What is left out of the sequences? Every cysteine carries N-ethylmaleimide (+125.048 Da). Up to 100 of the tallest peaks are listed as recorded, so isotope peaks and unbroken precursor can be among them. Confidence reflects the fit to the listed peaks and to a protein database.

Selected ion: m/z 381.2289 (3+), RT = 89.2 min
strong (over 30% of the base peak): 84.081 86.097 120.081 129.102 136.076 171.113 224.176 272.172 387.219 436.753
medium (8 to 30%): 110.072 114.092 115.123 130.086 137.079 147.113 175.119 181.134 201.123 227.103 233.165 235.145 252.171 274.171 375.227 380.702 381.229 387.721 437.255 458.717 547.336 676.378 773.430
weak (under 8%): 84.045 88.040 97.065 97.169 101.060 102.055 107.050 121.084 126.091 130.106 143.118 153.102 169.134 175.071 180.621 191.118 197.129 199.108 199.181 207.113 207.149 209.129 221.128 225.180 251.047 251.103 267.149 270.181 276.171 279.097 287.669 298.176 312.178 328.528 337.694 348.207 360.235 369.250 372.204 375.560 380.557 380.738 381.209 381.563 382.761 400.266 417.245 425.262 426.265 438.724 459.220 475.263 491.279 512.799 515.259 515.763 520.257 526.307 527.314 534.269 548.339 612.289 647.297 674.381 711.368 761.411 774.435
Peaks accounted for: y1 +R at 175.119; y2 +P at 272.172; y3 +K at 400.266; y4 +F at 547.336; y4++ at 274.171; y5 +E at 676.378; y6 +P at 773.430; y6++ at 387.219; y7++ +V at 436.753; b2 +[Acetyl]-VK at 270.181; b3 +V at 369.250; b5++ +PE at 298.176; b2-H2O at 252.171; a1 at 114.092; precursor-H2O+++ at 375.227; precursor+++ at 381.229; Imm-E-H2O at 84.045; Imm-K-NH3 at 84.081; Imm-E at 102.055; Imm-F at 120.081; Imm-F isotope at 121.084; precursor-H2O+++ isotope at 375.560; precursor+++ isotope at 381.563; y6++ isotope at 387.721; y7++ isotope at 437.255; y4 isotope at 548.339; y6 isotope at 774.435
Rank 1: [Acetyl]-VKVPEFKPR
Confidence in the match: 80%
Could also be: none of these [20%]
Neutral mass: 1140.665 Da

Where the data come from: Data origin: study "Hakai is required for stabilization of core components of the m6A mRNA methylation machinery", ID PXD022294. organism=Drosophila melanogaster. Protease: trypsin. Instrument and fragmentation method: Q Exactive Plus, HCD.